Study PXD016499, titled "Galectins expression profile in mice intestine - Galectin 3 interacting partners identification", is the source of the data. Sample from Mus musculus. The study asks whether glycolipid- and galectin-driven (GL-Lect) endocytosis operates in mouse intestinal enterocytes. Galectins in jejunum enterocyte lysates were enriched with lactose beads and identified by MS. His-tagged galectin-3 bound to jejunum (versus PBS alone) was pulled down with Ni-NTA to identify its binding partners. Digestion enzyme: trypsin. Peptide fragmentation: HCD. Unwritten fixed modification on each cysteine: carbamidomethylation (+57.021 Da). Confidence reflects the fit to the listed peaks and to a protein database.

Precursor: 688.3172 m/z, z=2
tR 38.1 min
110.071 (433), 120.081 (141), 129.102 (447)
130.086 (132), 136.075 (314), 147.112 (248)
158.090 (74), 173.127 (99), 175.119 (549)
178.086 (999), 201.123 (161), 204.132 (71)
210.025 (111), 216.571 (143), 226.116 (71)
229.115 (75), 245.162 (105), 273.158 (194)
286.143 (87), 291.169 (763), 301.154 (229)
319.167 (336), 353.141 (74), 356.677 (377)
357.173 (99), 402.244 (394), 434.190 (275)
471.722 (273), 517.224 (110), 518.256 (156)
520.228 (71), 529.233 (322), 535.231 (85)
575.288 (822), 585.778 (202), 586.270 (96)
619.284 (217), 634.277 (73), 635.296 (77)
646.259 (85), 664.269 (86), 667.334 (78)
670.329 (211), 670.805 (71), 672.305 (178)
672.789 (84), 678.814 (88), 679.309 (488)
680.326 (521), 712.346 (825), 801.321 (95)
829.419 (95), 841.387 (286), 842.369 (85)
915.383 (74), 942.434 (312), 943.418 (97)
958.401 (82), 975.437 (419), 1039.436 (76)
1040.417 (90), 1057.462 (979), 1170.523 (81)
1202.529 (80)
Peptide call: [Acetyl]-YIDTEHGGSQAR 75%; or something unlisted 25%
Precursor neutral mass: 1374.620 Da
What each peak is: 110.071 = imm. H, 136.075 = imm. Y, 158.090 = y1-NH3, 175.119 = y1, 178.086 = a1, 201.123 = int. ID-CO, 229.115 = int. ID, 291.169 = a2, 301.154 = b2-H2O, 319.167 = b2, 356.677 = y7 2+, 434.190 = b3, 471.722 = y9 2+, 517.224 = b4-H2O, 520.228 = y10-H2O 2+, 529.233 = y10 2+, 575.288 = y6, 585.778 = y11 2+, 679.309 = parent-H2O 2+, 712.346 = y7, 841.387 = y8, 915.383 = b8, 942.434 = y9, 1057.462 = y10